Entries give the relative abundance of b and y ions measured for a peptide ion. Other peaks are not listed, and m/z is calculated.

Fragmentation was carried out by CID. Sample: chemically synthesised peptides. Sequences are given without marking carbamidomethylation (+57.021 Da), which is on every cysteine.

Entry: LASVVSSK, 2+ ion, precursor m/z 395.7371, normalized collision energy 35
147.113	4	y(1)
185.128	423	b(2)
210.626	1	y(4)++
234.145	14	y(2)
260.160	1	y(5)++
272.160	39	b(3)
303.676	23	y(6)++
321.177	66	y(3)
339.195	5	y(7)++
371.229	25	b(4)
420.245	159	y(4)
470.297	23	b(5)
519.314	72	y(5)
557.329	6	b(6)
606.346	999	y(6)
644.361	3	b(7)
677.383	121	y(7)

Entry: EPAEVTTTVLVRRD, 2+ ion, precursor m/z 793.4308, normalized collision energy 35
290.146	9	y(2)
298.140	5	b(3)
427.182	5	b(4)
446.247	6	y(3)
480.285	11	y(8)++
526.251	7	b(5)
530.809	5	y(9)++
545.315	8	y(4)
580.343	110	y(10)++
627.298	10	b(6)
644.865	34	y(11)++
658.399	14	y(5)
680.383	81	y(12)++
726.912	357	b(13)++
728.910	999	y(13)++
757.468	23	y(6)
829.394	2	b(8)
858.516	9	y(7)
928.462	8	b(9)
959.563	6	y(8)
1041.546	2	b(10)
1060.611	9	y(9)
1140.615	2	b(11)
1159.679	8	y(10)
1288.722	2	y(11)
1296.716	9	b(12)

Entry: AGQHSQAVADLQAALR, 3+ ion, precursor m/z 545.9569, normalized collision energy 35
175.119	97	y(1)
215.642	3	y(4)++
241.111	2	b(5)++
257.124	6	b(3)
279.672	66	y(5)++
288.203	303	y(2)
305.141	4	b(6)++
336.214	110	y(6)++
340.659	51	b(7)++
359.240	545	y(3)
390.193	512	b(8)++
393.727	79	y(7)++
394.183	79	b(4)
425.712	483	b(9)++
429.246	240	y(8)++
430.277	848	y(4)
478.780	81	y(9)++
481.215	33	b(5)
483.225	609	b(10)++
514.298	33	y(10)++
539.767	126	b(11)++
558.336	999	y(5)
578.328	4	y(11)++
603.797	894	b(12)++
609.274	45	b(6)
621.844	2	y(12)++
639.315	800	b(13)++
671.420	178	y(6)
674.834	621	b(14)++
680.311	156	b(7)
690.373	6	y(13)++
731.376	441	b(15)++
754.402	8	y(14)++
779.379	264	b(8)
782.913	8	y(15)++
786.447	408	y(7)
850.417	121	b(9)
857.484	447	y(8)
956.552	27	y(9)
965.444	130	b(10)
1027.589	5	y(10)
1078.528	55	b(11)
1206.586	3	b(12)

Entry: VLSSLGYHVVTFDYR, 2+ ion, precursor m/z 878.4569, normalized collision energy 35
300.192	11	b(3)
338.182	903	y(2)
387.224	18	b(4)
429.229	4	b(8)++
450.235	1	y(7)++
453.209	56	y(3)
500.308	20	b(5)
518.764	29	y(8)++
528.298	4	b(10)++
557.329	15	b(6)
600.278	101	y(4)
600.296	101	y(9)++
628.807	64	y(10)++
652.356	1	b(12)++
685.349	59	y(11)++
701.325	395	y(5)
720.393	44	b(7)
728.865	137	y(12)++
772.381	482	y(13)++
791.401	7	b(14)++
800.394	589	y(6)
828.923	65	y(14)++
857.452	280	b(8)
899.462	389	y(7)
956.520	384	b(9)
1036.521	767	y(8)
1055.588	346	b(10)
1156.636	77	b(11)
1199.584	250	y(9)
1256.606	653	y(10)
1303.704	56	b(12)
1369.690	63	y(11)
1418.731	999	b(13)
1456.722	38	y(12)
1543.754	88	y(13)
1581.795	33	b(14)
1656.838	1	y(14)

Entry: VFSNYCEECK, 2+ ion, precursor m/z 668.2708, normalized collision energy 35
247.144	125	b(2)
307.143	103	y(2)
334.176	48	b(3)
363.133	2	y(5)++
436.186	77	y(3)
444.665	13	y(6)++
448.219	23	b(4)
501.686	7	y(7)++
565.229	126	y(4)
611.282	107	b(5)
725.259	415	y(5)
771.313	25	b(6)
888.323	225	y(6)
900.356	34	b(7)
1002.366	176	y(7)
1029.398	44	b(8)
1089.398	999	y(8)
1189.429	37	b(9)
1236.466	26	y(9)

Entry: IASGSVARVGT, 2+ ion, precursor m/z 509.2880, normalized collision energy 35
177.087	36	y(2)
185.128	233	b(2)
252.150	2	y(5)++
272.160	73	b(3)
276.155	52	y(3)
329.182	36	b(4)
345.201	16	y(7)++
371.714	61	b(8)++
373.711	12	y(8)++
416.214	75	b(5)
417.227	331	y(9)++
421.248	79	b(9)++
432.257	283	y(4)
449.759	455	b(10)++
452.746	110	y(10)++
503.294	454	y(5)
515.282	50	b(6)
586.320	96	b(7)
602.362	290	y(6)
689.394	178	y(7)
742.421	239	b(8)
746.416	208	y(8)
833.448	999	y(9)
841.489	214	b(9)
898.510	93	b(10)
904.485	116	y(10)

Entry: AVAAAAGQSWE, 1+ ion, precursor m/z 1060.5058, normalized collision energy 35
334.140	5	y(2)
384.224	53	b(5)
421.172	30	y(3)
455.261	149	b(6)
512.283	115	b(7)
549.230	77	y(4)
606.252	154	y(5)
640.341	376	b(8)
677.289	336	y(6)
727.373	538	b(9)
748.326	236	y(7)
819.363	248	y(8)
890.400	319	y(9)
913.453	999	b(10)
989.469	9	y(10)